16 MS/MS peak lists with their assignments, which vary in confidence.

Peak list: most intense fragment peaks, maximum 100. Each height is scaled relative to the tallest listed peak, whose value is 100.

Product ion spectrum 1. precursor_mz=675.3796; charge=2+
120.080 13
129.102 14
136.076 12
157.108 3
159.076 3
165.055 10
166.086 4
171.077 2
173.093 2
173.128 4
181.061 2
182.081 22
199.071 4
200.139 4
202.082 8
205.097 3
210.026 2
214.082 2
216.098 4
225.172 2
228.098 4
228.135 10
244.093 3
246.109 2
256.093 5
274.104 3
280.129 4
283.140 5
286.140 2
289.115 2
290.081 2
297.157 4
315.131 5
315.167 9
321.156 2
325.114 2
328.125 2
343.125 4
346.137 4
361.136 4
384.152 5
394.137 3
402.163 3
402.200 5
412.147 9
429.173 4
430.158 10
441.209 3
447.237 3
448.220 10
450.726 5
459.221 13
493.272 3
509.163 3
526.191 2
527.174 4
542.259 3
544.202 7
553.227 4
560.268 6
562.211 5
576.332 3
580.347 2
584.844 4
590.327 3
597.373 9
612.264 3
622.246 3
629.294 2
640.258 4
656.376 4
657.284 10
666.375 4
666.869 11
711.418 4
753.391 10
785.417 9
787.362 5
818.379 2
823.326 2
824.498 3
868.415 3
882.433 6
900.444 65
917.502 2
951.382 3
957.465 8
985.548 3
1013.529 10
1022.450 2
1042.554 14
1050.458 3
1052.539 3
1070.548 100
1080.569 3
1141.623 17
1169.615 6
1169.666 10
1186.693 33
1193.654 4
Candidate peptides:
- RLVIDNLSTRY | 0.90
Bond coverage: 7 of 10
Annotated peaks:
- 182.081: y1
- 136.076: imm(Y)
- 666.869: precursor-17(2+)
- 753.391: y6
- 597.373: b5
- 1193.654: y10
- 584.844: b10(2+)
- 666.375: precursor-18(2+)
- 711.418: b6
- 824.498: b7
- 576.332: b10-17(2+)
- 868.415: y7
- 1080.569: y9
- 580.347: b5-17
- 321.156: y2-17

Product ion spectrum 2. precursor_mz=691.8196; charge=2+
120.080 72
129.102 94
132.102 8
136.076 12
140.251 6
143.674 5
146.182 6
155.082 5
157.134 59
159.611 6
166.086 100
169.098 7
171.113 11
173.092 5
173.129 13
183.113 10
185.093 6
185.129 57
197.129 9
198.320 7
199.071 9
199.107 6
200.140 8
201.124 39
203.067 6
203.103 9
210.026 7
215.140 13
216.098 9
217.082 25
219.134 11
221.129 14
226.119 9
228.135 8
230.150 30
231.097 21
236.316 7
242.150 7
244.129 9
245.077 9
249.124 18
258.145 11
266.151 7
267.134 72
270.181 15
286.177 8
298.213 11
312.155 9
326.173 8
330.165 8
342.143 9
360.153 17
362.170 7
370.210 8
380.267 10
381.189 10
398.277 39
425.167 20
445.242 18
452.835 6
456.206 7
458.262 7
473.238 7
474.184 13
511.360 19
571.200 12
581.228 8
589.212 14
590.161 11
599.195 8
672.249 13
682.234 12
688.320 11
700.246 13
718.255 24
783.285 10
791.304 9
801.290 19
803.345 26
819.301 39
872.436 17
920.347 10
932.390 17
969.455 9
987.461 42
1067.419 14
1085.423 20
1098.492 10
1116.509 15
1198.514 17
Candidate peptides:
- LAITKDDDDETF | 0.95
Bond coverage: 6 of 11
Annotated peaks:
- 166.086: y1
- 267.134: y2
- 120.080: imm(F)
- 157.134: a2
- 185.129: b2
- 987.461: b9
- 1085.423: y9
- 249.124: y2-18
- 872.436: b8
- 1198.514: y10
- 1116.509: b10
- 1067.419: y9-18
- 474.184: int. KDDD
- 298.213: b3
- 1098.492: b10-18
- 969.455: b9-18
- 286.177: int. AIT
- 458.262: int. ITKD

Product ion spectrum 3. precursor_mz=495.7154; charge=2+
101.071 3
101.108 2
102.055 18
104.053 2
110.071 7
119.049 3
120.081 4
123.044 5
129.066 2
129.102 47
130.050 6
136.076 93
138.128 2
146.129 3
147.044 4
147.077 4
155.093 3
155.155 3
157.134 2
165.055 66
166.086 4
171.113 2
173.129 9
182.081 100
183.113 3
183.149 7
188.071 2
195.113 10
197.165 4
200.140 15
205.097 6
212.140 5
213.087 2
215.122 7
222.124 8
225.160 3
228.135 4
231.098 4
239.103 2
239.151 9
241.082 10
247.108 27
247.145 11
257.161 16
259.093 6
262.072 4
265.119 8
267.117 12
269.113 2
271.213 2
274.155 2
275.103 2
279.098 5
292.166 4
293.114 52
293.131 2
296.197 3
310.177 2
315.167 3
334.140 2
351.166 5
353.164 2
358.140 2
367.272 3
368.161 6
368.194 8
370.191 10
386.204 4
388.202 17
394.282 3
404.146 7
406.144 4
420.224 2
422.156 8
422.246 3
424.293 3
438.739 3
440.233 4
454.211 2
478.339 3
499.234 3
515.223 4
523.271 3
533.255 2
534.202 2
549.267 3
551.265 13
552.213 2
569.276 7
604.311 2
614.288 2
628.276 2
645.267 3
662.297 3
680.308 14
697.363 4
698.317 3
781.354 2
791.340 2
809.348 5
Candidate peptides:
- KQMYEEY | 0.80
Annotated peaks:
- 182.081: y1
- 136.076: imm(Y)
- 293.114: y2-18
- 102.055: imm(E)
- 388.202: b3
- 257.161: b2
- 680.308: b5
- 551.265: b4
- 370.191: b3-18
- 241.082: int. EE-18
- 239.151: b2-18
- 422.156: y3-18
- 259.093: int. EE
- 809.348: b6
- 231.098: int. EE-28
- 101.071: imm(Q)
- 523.271: a4
- 662.297: b5-18
- 552.213: int. QMYE
- 781.354: a6
- 101.108: a1
- 104.053: imm(M)
- 533.255: b4-18
- 791.340: b6-18

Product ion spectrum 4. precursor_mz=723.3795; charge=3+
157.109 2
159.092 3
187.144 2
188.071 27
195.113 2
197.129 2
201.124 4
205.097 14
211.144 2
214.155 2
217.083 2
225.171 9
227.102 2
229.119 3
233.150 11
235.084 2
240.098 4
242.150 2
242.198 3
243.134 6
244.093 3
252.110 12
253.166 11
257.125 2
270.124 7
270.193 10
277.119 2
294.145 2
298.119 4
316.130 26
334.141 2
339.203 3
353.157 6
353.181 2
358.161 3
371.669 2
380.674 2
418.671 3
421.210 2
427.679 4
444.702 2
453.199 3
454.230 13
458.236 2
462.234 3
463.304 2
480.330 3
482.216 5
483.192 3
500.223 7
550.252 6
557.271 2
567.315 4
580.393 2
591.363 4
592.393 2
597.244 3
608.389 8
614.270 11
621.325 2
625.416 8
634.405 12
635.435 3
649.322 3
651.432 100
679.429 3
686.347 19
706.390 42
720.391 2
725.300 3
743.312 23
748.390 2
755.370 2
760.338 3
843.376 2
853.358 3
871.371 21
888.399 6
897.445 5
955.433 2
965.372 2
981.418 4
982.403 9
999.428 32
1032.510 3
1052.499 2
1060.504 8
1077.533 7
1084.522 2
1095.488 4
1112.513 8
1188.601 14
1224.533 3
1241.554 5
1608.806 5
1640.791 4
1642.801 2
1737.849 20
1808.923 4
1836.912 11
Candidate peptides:
- VESRVDPNYKPPPEEVVTL | 0.90
Bond coverage: 9 of 18
Annotated peaks:
- 1737.849: b15
- 686.347: b6
- 1188.601: b10
- 233.150: y2
- 1836.912: b16
- 1060.504: b9
- 1608.806: b14
- 897.445: b8
- 201.124: a2
- 1808.923: a16
- 229.119: b2
- 1032.510: a9

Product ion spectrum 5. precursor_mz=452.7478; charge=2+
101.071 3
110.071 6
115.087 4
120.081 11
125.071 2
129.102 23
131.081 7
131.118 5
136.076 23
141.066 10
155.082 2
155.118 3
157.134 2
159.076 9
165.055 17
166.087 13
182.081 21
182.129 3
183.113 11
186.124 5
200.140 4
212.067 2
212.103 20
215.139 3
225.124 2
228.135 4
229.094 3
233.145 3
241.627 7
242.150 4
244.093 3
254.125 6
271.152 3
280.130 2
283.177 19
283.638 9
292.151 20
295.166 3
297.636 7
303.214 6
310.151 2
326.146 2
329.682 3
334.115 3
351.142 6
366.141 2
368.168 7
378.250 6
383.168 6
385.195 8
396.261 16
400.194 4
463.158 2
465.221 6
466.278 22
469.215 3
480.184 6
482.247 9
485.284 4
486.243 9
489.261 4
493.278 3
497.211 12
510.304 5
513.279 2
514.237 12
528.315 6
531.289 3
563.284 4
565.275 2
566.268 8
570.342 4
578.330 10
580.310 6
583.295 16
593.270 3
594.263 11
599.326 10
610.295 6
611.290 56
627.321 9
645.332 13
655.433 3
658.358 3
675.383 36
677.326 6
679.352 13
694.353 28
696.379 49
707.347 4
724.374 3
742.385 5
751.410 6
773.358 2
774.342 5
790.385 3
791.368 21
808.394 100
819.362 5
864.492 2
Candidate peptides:
- ASAPGKINF | 0.80
Annotated peaks:
- 675.383: y6
- 212.103: b3-18
- 166.087: y1
- 120.081: imm(F)
- 141.066: b2-18
- 578.330: y5
- 159.076: b2
- 131.081: a2
- 658.358: y6-17
- 329.682: y6-17(2+)
- 280.130: y2

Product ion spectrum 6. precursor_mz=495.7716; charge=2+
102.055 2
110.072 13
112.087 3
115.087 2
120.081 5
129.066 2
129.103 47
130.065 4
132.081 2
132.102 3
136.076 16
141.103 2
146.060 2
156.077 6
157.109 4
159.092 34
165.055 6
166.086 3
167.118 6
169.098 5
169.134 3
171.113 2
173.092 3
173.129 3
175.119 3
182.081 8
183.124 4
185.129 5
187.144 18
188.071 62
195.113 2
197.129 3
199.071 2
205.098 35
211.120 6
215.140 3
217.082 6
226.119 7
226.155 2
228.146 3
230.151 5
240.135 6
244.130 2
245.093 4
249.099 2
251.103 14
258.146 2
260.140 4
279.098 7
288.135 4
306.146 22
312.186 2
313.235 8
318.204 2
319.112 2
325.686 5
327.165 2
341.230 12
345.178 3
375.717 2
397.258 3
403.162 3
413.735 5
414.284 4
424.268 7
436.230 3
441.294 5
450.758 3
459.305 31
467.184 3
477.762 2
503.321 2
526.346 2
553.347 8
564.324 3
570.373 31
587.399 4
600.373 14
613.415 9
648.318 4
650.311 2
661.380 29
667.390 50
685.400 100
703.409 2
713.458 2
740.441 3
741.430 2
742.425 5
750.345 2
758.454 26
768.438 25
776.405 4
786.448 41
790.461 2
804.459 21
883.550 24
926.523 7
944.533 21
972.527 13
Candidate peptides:
- RAITKDTW | 0.90
Bond coverage: 5 of 7
Annotated peaks:
- 685.400: b6
- 667.390: b6-18
- 786.448: b7
- 205.098: y1
- 159.092: imm(W)
- 570.373: b5
- 758.454: a7
- 768.438: b7-18
- 306.146: y2
- 341.230: b3
- 313.235: a3
- 553.347: b5-17
- 424.268: b4-18
- 211.120: b2-17
- 288.135: y2-18
- 345.178: int. TKD
- 228.146: b2
- 112.087: imm(R-17)
- 403.162: y3-18
- 327.165: int. TKD-18
- 650.311: y5

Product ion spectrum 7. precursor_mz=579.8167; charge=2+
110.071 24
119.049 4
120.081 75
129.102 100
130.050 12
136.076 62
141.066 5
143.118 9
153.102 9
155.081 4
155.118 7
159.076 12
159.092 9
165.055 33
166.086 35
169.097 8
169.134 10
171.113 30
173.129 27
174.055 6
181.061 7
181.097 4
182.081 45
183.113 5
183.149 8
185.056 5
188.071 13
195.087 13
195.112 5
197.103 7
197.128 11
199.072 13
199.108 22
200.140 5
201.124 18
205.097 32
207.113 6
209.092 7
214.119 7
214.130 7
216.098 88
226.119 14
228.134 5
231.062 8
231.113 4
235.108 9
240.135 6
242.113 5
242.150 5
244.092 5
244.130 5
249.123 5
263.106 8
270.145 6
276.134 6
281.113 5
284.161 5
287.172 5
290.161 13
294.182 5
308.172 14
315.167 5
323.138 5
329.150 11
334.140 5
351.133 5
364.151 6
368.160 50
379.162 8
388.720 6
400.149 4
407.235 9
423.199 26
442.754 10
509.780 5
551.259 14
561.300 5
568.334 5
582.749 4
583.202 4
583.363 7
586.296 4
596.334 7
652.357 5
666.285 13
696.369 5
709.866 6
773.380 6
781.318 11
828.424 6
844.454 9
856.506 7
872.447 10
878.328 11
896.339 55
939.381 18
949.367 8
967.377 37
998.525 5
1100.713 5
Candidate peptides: not identified

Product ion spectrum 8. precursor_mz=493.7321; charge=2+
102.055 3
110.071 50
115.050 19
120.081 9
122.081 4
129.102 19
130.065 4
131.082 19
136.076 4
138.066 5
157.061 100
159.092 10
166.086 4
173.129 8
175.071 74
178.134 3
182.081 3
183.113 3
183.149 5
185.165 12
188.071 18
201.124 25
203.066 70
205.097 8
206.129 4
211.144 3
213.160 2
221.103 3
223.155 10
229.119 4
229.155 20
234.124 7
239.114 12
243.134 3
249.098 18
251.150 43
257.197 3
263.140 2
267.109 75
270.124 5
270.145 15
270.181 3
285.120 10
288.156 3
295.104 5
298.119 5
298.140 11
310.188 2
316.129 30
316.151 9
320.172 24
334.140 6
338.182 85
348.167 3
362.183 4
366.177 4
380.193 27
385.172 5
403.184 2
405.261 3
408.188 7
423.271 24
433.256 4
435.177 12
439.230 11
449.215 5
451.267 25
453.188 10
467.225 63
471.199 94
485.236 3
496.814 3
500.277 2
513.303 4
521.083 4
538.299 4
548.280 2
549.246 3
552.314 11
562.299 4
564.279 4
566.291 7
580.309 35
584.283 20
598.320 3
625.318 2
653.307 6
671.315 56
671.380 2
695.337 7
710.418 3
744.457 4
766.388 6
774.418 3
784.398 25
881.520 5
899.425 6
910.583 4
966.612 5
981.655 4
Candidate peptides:
- SDLSLHEW | 0.99
Bond coverage: 7 of 7
Annotated peaks:
- 471.199: y3
- 338.182: int. SLH
- 175.071: a2
- 203.066: b2
- 467.225: int. SLHE
- 671.315: y5
- 110.071: imm(H)
- 316.129: y2-18
- 380.193: int. LHE
- 451.267: int. LSLH
- 784.398: y6
- 320.172: int. SLH-18
- 584.283: y4
- 298.140: b3-18
- 453.188: y3-18
- 159.092: imm(W)
- 316.151: b3
- 205.097: y1
- 334.140: y2
- 899.425: y7
- 653.307: y5-18
- 766.388: y6-18
- 385.172: b4-18
- 362.183: int. LHE-18
- 288.156: a3
- 102.055: imm(E)
- 403.184: b4

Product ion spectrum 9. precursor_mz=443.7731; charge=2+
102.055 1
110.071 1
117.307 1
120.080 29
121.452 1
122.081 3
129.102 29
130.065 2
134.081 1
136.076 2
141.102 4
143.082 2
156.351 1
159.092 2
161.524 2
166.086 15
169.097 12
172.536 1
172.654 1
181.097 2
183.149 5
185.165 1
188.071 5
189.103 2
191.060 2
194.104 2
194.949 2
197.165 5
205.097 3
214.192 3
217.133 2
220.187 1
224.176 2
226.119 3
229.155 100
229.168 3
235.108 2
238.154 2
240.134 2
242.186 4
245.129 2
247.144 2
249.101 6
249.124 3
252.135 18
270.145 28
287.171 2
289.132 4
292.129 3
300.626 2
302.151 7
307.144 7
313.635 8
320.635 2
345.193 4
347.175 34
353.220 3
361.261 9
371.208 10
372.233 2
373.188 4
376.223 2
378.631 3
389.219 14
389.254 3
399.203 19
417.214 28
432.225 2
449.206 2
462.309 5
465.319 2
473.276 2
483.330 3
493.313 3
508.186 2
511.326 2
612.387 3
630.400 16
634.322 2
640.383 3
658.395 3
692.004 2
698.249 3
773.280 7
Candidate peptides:
- KIPATFPL | 0.30
Annotated peaks:
- 229.155: y2
- 120.080: imm(F)
- 417.214: int. PATF
- 270.145: int. PAT
- 252.135: int. PAT-18
- 630.400: a6
- 242.186: b2
- 214.192: a2
- 658.395: b6
- 483.330: a5
- 640.383: b6-18
- 493.313: b5-18
- 224.176: b2-18
- 511.326: b5
- 376.223: y3

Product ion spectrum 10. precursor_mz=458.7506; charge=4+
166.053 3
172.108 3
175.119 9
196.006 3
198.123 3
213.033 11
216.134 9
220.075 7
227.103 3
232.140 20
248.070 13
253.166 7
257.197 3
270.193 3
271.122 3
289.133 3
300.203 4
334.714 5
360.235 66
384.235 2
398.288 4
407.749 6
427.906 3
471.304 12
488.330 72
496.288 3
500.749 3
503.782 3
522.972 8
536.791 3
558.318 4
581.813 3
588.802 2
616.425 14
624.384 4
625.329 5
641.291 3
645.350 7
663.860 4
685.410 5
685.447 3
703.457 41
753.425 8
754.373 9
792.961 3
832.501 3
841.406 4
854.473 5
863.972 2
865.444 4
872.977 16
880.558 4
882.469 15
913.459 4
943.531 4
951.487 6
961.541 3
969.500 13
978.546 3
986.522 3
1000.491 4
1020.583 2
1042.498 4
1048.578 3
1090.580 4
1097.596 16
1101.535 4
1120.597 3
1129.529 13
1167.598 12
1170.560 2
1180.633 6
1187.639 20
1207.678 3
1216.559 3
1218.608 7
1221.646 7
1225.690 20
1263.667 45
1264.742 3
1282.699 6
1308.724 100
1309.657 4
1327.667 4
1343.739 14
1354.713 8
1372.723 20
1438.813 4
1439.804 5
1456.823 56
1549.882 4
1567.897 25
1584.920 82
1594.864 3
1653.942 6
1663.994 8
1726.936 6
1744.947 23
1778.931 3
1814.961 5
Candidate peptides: not identified

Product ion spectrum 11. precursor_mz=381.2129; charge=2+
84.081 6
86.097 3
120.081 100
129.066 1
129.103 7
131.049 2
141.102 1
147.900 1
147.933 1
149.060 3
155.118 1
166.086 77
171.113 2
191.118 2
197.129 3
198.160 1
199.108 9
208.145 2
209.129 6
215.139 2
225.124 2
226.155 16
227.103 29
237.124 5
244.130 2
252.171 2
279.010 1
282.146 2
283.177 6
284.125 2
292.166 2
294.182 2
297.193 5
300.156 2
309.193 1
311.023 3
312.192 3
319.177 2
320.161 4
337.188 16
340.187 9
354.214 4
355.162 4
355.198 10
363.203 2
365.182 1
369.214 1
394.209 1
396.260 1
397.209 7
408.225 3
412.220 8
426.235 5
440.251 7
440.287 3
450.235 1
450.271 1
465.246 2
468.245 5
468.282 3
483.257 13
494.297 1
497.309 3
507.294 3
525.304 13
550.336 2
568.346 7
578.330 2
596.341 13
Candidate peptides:
- KPEIGAF | 0.55
- KPGEIAF | 0.30
- PTLGGGLF | 0.10
The evidence is split between these peptides.
Annotated peaks under the best match:
- 120.081: imm(F)
- 166.086: y1
- 227.103: int. PE
- 337.188: b3-18
- 226.155: b2
- 525.304: b5
- 596.341: b6
- 355.198: b3
- 340.187: int. PEI
- 199.108: int. PE-28
- 397.209: int. PEIG
- 568.346: a6
- 84.081: imm(K-17)
- 209.129: b2-17
- 468.245: int. PEIGA
- 237.124: y2
- 497.309: a5
- 507.294: b5-18
- 468.282: b4
- 440.287: a4
- 86.097: imm(L/I)
- 282.146: int. EIG-18
- 208.145: b2-18
- 171.113: int. IG
- 578.330: b6-18
- 300.156: int. EIG
- 129.066: int. GA
- 450.271: b4-18
- 198.160: a2

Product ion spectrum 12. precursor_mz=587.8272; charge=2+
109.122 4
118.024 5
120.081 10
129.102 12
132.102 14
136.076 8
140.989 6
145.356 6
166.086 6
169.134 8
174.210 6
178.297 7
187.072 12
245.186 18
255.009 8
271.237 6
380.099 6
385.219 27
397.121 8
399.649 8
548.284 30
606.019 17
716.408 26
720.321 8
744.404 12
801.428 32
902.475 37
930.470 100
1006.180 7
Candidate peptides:
- RIDYPVGELL | 0.98
Bond coverage: 6 of 9
Annotated peaks:
- 930.470: b8
- 902.475: a8
- 801.428: b7
- 548.284: b4
- 385.219: b3
- 716.408: a6
- 245.186: y2
- 132.102: y1
- 744.404: b6
- 187.072: int. GE
- 136.076: imm(Y)

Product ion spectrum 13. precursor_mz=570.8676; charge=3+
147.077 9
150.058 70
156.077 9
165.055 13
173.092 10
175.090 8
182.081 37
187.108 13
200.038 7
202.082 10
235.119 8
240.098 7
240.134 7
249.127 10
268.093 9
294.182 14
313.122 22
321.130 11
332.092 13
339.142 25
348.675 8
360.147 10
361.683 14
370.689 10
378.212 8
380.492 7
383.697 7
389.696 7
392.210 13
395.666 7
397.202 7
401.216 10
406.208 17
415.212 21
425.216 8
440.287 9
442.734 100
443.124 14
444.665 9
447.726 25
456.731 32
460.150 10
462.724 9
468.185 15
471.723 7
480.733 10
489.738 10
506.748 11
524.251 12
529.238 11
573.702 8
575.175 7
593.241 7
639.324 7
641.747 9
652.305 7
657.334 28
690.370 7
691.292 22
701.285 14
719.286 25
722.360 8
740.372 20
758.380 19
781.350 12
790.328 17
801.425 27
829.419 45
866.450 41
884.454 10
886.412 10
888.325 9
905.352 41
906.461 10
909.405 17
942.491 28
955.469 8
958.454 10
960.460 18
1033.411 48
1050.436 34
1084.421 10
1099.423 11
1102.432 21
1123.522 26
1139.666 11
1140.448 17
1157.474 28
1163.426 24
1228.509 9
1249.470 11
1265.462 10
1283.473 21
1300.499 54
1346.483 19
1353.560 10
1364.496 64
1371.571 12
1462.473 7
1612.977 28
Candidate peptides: no peptide assigned

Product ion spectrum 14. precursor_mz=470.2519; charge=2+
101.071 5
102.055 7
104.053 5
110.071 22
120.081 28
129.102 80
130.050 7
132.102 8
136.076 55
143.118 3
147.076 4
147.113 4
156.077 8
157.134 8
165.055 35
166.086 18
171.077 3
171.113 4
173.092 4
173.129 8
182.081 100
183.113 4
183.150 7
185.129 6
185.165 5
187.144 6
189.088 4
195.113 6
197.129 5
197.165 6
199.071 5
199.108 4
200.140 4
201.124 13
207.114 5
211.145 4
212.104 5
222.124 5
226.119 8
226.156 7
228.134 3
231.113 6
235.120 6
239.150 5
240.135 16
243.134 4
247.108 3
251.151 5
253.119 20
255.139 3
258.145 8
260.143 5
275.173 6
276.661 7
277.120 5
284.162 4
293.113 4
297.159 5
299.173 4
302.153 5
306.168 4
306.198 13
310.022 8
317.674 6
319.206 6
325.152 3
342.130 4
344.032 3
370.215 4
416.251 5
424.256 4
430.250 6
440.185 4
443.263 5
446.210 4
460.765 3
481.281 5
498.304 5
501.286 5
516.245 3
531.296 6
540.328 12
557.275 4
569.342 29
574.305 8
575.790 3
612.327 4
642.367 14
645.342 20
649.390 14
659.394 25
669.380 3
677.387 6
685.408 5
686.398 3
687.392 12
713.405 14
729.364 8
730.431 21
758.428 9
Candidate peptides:
- KEKGMLAY | 0.85
Bond coverage: 5 of 7
Annotated peaks:
- 182.081: y1
- 136.076: imm(Y)
- 659.394: a6
- 730.431: a7
- 253.119: y2
- 240.135: b2-18
- 687.392: b6
- 758.428: b7
- 574.305: b5
- 258.145: b2
- 102.055: imm(E)
- 430.250: int. KGML
- 302.153: int. GML
- 104.053: imm(M)
- 443.263: b4
- 446.210: int. EKGM
- 557.275: b5-17
- 669.380: b6-18

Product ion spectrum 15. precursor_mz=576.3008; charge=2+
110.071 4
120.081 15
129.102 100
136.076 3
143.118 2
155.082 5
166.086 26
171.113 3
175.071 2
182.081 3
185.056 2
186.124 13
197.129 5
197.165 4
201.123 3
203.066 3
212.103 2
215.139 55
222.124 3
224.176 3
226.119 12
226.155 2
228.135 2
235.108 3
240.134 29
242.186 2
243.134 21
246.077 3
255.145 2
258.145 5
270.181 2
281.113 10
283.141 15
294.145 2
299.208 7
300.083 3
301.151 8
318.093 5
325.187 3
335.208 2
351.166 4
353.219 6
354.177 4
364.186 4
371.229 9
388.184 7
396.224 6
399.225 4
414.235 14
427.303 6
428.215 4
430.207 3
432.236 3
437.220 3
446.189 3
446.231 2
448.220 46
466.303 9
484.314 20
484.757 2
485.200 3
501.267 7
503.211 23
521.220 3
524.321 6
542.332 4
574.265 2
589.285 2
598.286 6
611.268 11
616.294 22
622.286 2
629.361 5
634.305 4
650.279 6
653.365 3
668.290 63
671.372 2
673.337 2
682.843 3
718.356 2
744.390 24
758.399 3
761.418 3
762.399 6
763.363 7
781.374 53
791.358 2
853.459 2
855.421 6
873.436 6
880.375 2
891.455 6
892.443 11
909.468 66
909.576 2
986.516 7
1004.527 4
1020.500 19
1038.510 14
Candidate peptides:
- LEKLGKDSDF | 0.99
Bond coverage: 7 of 9
Annotated peaks:
- 909.468: y8
- 668.290: y6
- 215.139: a2
- 781.374: y7
- 240.134: int. EK-18
- 166.086: y1
- 243.134: b2
- 484.314: b4
- 1020.500: y9-18
- 120.081: imm(F)
- 414.235: int. LGKD
- 1038.510: y9
- 186.124: int. GK
- 611.268: y5
- 892.443: y8-17
- 281.113: y2
- 466.303: b4-18
- 371.229: b3
- 301.151: int. GKD
- 986.516: b9
- 299.208: int. KLG
- 388.184: int. GKDS
- 763.363: y7-18
- 650.279: y6-18
- 353.219: b3-18
- 427.303: int. KLGK
- 891.455: y8-18
- 258.145: int. EK
- 318.093: int. DSD
- 203.066: int. DS
- 300.083: int. DSD-18
- 446.189: int. KDSD
- 171.113: int. LG
- 484.757: b9-18(2+)
- 242.186: int. KL
- 185.056: int. DS-18
- 143.118: int. LG-28
- 175.071: int. DS-28
- 446.231: y8-18(2+)

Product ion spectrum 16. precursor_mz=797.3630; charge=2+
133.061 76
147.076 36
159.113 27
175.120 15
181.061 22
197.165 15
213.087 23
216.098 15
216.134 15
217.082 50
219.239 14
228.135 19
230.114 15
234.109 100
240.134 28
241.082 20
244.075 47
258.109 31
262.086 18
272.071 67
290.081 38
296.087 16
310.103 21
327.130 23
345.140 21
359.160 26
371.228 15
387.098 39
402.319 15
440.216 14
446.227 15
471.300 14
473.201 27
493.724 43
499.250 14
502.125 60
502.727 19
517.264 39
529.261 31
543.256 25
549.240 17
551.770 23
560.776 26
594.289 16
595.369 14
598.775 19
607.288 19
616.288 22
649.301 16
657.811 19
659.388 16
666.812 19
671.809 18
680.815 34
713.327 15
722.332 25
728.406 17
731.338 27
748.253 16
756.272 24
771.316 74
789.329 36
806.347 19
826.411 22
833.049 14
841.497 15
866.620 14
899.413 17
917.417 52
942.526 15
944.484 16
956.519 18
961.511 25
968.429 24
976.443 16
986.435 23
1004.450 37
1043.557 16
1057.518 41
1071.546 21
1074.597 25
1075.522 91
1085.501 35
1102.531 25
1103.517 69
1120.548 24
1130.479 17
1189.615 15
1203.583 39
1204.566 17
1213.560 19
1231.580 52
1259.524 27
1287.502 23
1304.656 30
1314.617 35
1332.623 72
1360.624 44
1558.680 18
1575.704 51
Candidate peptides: unassigned

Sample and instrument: In terms of species, the sample is from Caenorhabditis elegans. Digestion protease: chymotrypsin.